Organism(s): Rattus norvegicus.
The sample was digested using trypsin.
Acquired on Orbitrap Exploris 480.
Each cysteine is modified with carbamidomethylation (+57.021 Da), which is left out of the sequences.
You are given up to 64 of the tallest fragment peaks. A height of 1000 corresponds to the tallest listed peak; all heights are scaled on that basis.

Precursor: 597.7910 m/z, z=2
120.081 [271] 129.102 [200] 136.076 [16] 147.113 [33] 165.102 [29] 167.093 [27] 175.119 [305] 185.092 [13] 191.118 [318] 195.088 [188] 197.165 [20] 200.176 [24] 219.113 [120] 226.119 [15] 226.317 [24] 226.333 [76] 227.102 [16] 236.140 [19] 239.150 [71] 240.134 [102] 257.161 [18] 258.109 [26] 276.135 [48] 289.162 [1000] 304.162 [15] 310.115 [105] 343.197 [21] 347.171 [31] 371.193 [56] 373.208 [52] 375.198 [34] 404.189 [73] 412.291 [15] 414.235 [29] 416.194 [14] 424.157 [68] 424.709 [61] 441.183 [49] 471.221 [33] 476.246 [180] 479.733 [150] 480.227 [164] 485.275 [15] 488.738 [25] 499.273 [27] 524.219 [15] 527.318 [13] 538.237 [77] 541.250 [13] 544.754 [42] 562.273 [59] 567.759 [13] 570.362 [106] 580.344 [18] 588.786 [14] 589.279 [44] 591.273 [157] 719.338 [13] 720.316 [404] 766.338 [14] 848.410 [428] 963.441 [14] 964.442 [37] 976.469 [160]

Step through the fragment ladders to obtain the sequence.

Taking the precursor at m/z 597.7910 with its charge of 2+, we get a neutral mass of 1193.567 Da.

Beginning at water plus a proton (19.018), read the y ions from the C-terminus:
y1 175.119: +156.101 = R
y2 304.162: +129.043 = E
y3 375.198: +71.036 = A
y4 476.246: +101.048 = T
y5 591.273: +115.027 = D
y6 720.316: +129.043 = E
y7 848.410: +128.094 = K
y8 976.469: +128.059 = Q
Delta (MH+ - last y): 218.11 = a gap that fits A + F (order open)

b ions in order from the N-terminus, measured from a proton (1.007):
b2 219.113: +218.106 = a gap that fits A + F (order open)
b3 347.171: +128.058 = Q
b ion 719.338: +372.167 = perhaps W + W

These steps get as far as <gap 218.106>QKEDTAER, leaving the gaps open.

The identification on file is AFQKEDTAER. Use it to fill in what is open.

218.106 Da is AF, whose residues add up to 218.106.
Calculated mass 1193.568 Da; observed 1193.567 Da.

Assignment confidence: 99%
Peak assignments:
| m/z | ion |
|---|---|
| 120.081 | imm. F |
| 175.119 | y1 |
| 191.118 | a2 |
| 219.113 | b2 |
| 257.161 | internal-QK |
| 276.135 | internal-FQ |
| 304.162 | y2 |
| 347.171 | b3 |
| 375.198 | y3 |
| 416.194 | y7-NH3++ |
| 424.709 | y7++ |
| 476.246 | y4 |
| 479.733 | y8-H2O++ |
| 480.227 | y8-NH3++ |
| 488.738 | y8++ |
| 562.273 | y9++ |
| 588.786 | precursor-H2O++ |
| 589.279 | precursor-NH3++ |
| 591.273 | y5 |
| 719.338 | b6 |
| 720.316 | y6 |
| 848.410 | y7 |
| 976.469 | y8 |